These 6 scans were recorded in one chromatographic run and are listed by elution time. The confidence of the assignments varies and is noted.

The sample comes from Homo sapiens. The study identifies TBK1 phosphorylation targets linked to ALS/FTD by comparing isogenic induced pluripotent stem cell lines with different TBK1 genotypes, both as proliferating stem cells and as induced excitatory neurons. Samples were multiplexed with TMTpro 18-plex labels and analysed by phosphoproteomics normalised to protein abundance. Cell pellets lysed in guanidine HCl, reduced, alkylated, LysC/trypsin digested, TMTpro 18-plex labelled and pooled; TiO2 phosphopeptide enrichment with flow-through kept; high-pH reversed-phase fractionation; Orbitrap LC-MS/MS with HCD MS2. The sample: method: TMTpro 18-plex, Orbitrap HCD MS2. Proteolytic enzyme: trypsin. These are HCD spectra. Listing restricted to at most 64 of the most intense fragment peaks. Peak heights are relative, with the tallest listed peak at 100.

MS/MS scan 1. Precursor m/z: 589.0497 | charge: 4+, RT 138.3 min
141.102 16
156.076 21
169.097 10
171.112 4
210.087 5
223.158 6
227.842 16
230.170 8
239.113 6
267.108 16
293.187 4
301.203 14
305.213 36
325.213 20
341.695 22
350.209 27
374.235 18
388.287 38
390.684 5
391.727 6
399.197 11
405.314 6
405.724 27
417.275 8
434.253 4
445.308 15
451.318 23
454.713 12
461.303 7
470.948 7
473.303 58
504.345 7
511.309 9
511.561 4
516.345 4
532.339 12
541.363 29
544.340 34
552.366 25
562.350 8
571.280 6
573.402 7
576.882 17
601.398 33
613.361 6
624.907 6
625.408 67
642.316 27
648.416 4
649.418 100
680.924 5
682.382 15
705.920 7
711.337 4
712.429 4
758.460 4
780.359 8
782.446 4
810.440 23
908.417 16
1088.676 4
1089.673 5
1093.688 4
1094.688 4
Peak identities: 451.318 (y1) | 552.366 (y2) | 649.418 (y3) | 325.213 (y3++) | 541.363 (y4++) | 576.882 (y5++) | 625.408 (y6++) | 417.275 (y6+++) | 571.280 (b2) | 642.316 (b3) | 680.924 (y7-NH3++) | 473.303 (b2-H3PO4) | 544.340 (b3-H3PO4) | 711.337 (b4-H3PO4) | 141.102 (internal-PA-CO) | 169.097 (internal-PA) | 171.112 (internal-VA) | 504.345 (internal-AK(tmtpro)) | 601.398 (internal-PAK(tmtpro)) | 305.213 (tag ion)
Best candidate: (tmtpro)-S(ph)VAS(ph)S(ph)QPAK(tmtpro)PTK(tmtpro)
Match confidence: 0.99
Backbone bonds with an ion: 8 of 11
Protein's organism: Homo sapiens
Residues the ladder does not order: S1-V2, S4-Q6

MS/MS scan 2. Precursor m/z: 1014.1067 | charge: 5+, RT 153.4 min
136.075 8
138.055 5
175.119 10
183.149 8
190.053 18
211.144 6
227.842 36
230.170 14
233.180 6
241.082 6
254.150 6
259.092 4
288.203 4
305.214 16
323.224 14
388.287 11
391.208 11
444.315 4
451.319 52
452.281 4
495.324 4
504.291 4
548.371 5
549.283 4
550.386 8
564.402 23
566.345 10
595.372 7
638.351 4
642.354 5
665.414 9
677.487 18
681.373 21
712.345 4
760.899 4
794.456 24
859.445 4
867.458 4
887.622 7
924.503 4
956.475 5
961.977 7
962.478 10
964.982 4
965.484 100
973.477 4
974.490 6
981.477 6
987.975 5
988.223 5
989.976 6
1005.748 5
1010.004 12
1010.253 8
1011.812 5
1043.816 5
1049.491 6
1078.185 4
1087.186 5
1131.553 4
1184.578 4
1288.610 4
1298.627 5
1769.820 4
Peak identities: 451.319 (y1) | 564.402 (y2) | 677.487 (y3) | 887.622 (y5) | 444.315 (y5++) | 549.283 (b2) | 712.345 (b3) | 961.977 (b12++) | 136.075 (Imm-Y) | 305.214 (tag ion) | 962.478 (b12++ M+1)
Best candidate: (tmtpro)-DEYSSSETTGEK(tmtpro)PEQNDDDTIK(tmtpro)S(ph)QEEDQPIIIK(tmtpro) as its M+1 isotope
Match confidence: 0.20
Other contenders: (tmtpro)-DEYSSSETTGEK(tmtpro)PEQNDDDT(ph)IK(tmtpro)SQEEDQPIIIK(tmtpro) as its M+1 isotope - 0.10; (tmtpro)-DEYS(ph)SSETTGEK(tmtpro)PEQNDDDTIK(tmtpro)SQEEDQPIIIK(tmtpro) as its M+1 isotope - 0.10; (tmtpro)-DEYSS(ph)SETTGEK(tmtpro)PEQNDDDTIK(tmtpro)SQEEDQPIIIK(tmtpro) as its M+1 isotope - 0.05

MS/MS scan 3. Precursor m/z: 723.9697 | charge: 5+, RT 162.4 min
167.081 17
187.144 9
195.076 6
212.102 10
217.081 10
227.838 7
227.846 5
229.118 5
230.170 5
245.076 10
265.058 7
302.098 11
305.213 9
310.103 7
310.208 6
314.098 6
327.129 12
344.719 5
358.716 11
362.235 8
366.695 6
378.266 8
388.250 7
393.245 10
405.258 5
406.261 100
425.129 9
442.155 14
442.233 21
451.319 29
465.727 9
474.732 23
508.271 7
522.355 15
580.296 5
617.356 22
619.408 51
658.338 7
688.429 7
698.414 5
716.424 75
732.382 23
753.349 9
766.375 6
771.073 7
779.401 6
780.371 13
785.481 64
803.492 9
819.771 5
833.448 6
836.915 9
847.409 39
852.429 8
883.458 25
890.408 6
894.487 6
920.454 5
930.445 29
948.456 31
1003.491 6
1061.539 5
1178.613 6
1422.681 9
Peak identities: 451.319 (y1) | 522.355 (y2) | 619.408 (y3) | 310.208 (y3++) | 883.458 (y5) | 442.233 (y5++) | 771.073 (y19+++) | 852.429 (y21+++) | 406.261 (b1) | 617.356 (b3) | 732.382 (b4) | 847.409 (b5) | 948.456 (b6) | 1061.539 (b7) | 688.429 (y4-H3PO4) | 344.719 (y4-H3PO4++) | 785.481 (y5-H3PO4) | 393.245 (y5-H3PO4++) | 894.487 (y14-H3PO4++) | 930.445 (b6-H2O) | 378.266 (a1) | 212.102 (internal-PN) | 217.081 (internal-DT) | 229.118 (internal-LD) | 245.076 (internal-DE) | 265.058 (internal-PS(ph)) | 302.098 (internal-DEG) | 327.129 (internal-PND) | 442.155 (internal-PNDD) | 305.213 (tag ion)
Best candidate: (tmtpro)-TPNDDTLDEGVGLVHSNIATEHIPS(ph)PAK(tmtpro)
Match confidence: 0.90
Backbone bonds with an ion: 11 of 27
Protein's organism: Homo sapiens
Residues the ladder does not order: P2-N3, D8-E9, G10-I23, P24-S25

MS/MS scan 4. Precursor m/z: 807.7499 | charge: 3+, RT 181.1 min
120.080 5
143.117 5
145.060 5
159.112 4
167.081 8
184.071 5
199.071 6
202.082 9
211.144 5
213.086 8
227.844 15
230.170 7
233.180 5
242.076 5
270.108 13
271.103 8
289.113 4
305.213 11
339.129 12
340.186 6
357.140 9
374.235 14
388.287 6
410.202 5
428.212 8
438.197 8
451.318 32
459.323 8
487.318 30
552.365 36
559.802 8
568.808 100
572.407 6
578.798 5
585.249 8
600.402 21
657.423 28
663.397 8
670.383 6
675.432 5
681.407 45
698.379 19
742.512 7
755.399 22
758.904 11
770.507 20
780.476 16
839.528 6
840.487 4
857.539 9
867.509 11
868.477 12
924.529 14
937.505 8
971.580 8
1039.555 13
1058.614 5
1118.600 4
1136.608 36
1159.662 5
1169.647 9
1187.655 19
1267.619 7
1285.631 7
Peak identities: 451.318 (y1) | 552.365 (y2) | 681.407 (y3) | 780.476 (y4) | 867.509 (y5) | 924.529 (y6) | 698.379 (b3) | 755.399 (b4) | 868.477 (b5) | 1285.631 (b9) | 663.397 (y3-H2O) | 1118.600 (y8-NH3) | 559.802 (y8-NH3++) | 487.318 (b2-H3PO4) | 600.402 (b3-H3PO4) | 657.423 (b4-H3PO4) | 770.507 (b5-H3PO4) | 857.539 (b6-H3PO4) | 937.505 (b6-H2O) | 971.580 (b7-H3PO4) | 1058.614 (b8-H3PO4) | 1187.655 (b9-H3PO4) | 1267.619 (b9-H2O) | 670.383 (a3) | 840.487 (a5) | 145.060 (internal-GS) | 184.071 (internal-SN-H2O) | 202.082 (internal-SN) | 271.103 (internal-SNS-H2O) | 289.113 (internal-SNS) | 305.213 (tag ion)
Best candidate: (tmtpro)-S(ph)LLGLSNSEPNGSVETK(tmtpro) as its M+1 isotope
Match confidence: 0.90
Backbone bonds with an ion: 10 of 16
Protein's organism: Homo sapiens
Residues the ladder does not order: S1-L3, S6-E9, P10-N11

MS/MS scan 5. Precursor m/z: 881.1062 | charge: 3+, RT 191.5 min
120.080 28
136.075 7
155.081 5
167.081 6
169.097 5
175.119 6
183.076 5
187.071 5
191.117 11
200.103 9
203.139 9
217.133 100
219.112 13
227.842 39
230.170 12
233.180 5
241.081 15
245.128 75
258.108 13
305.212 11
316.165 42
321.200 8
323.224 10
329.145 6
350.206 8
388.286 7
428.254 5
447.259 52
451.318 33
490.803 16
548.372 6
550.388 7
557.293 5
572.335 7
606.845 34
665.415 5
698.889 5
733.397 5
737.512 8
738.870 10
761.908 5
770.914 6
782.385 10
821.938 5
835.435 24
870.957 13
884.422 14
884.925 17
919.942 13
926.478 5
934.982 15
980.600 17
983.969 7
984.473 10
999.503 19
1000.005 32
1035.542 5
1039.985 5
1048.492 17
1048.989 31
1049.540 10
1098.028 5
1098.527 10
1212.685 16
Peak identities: 203.139 (y2) | 350.206 (y3) | 447.259 (y4) | 737.512 (b1) | 980.600 (b3) | 490.803 (b3++) | 572.335 (b4++) | 884.422 (b10++) | 919.942 (b11++) | 983.969 (b12++) | 1048.492 (b13++) | 1098.028 (b14++) | 1212.685 (b5-H3PO4) | 606.845 (b5-H3PO4++) | 698.889 (b7-H3PO4++) | 738.870 (b7-H2O++) | 782.385 (b8-H2O++) | 770.914 (b9-H3PO4++) | 835.435 (b10-H3PO4++) | 870.957 (b11-H3PO4++) | 934.982 (b12-H3PO4++) | 999.503 (b13-H3PO4++) | 1039.985 (b13-NH3++) | 258.108 (internal-GEA) | 316.165 (internal-PFA) | 329.145 (internal-EAQ) | 120.080 (Imm-F) | 136.075 (Imm-Y) | 305.212 (tag ion) | 884.925 (b10++ M+1) | 984.473 (b12++ M+1) | 1000.005 (b13-H3PO4++ M+1) | 1048.989 (b13++ M+1) | 1098.527 (b14++ M+1)
Best candidate: (tmtpro)-K(tmtpro)QDYS(ph)PSSGEAQEVPFAL
Match confidence: 0.99
Backbone bonds with an ion: 10 of 17
Protein's organism: Homo sapiens
Residues the ladder does not order: Q2-D3, S5-E10, A17-L18

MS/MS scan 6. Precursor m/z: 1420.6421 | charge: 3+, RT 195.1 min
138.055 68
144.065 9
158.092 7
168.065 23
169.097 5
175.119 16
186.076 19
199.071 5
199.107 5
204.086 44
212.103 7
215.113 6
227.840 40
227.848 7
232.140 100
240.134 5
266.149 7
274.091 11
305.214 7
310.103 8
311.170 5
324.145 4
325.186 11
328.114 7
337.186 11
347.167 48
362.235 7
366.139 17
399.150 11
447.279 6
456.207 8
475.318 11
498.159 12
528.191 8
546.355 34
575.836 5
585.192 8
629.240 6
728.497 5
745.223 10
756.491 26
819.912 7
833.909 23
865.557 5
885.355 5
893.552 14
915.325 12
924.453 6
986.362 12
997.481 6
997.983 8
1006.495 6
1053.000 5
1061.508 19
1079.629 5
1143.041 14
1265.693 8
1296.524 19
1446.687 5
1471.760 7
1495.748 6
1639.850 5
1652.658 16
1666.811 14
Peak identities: 175.119 (y1) | 232.140 (y2) | 347.167 (y3) | 498.159 (y4) | 585.192 (y5) | 745.223 (y6) | 915.325 (y8) | 986.362 (y9) | 1296.524 (y13) | 362.235 (b1) | 475.318 (b2) | 546.355 (b3) | 756.491 (b5) | 893.552 (b6) | 447.279 (b6++) | 1079.629 (b7) | 575.836 (b8++) | 1265.693 (b9) | 1495.748 (b11) | 1666.811 (b13) | 833.909 (b13++) | 997.481 (b16++) | 1061.508 (b17++) | 1143.041 (b18++) | 158.092 (y1-NH3) | 215.113 (y2-NH3) | 924.453 (b15-NH3++) | 1053.000 (b17-NH3++) | 728.497 (a5) | 865.557 (a6) | 169.097 (internal-AP) | 199.107 (internal-PT) | 212.103 (internal-NP) | 311.170 (internal-PGGV) | 324.145 (internal-HW) | 325.186 (internal-PLN) | 456.207 (internal-PTEQ) | 305.214 (tag ion) | 997.983 (b16++ M+1)
Best candidate: (tmtpro)-GLAPLHWADDDGNPTEQYPLNPNGSPGGVAGIC(cam)SC(triox)DGR
Match confidence: 0.90
Backbone bonds with an ion: 22 of 37
Protein's organism: Homo sapiens
Residues the ladder does not order: P4-L5, G12-N13, P14-E16, P19-S25, P26-V29, G31-I32